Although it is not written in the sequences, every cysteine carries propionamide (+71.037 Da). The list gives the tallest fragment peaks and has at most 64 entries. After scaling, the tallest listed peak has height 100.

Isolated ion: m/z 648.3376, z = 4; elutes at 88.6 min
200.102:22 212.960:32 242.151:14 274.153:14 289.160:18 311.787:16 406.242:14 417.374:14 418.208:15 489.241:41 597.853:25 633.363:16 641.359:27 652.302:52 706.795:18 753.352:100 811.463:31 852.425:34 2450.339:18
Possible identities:
1. IGIASQALGIAQAALDCAVTYAENR (strong)
Molecular formula: C111H184N32O37S
Theoretical neutral mass: 2589.3221 Da
Precursor error: -0.3 ppm
Organism: Bos taurus
Assigned peaks: QA internal = 200.102, GIA internal = 242.151, y2 = 289.160, y3 = 418.208, y4 = 489.241, b7 = 641.359, y5 = 652.302, y6 = 753.352, b9 = 811.463, y7 = 852.425

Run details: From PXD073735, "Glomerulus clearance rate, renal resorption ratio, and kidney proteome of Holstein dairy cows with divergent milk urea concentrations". The sample was taken from Bos taurus. Experimental condition: strain: German Holstein; material: kidney cortex and medulla; medium: total mixed ration, 15% crude protein. Enzymatic digestion was performed using trypsin. Measured on Q Exactive HF.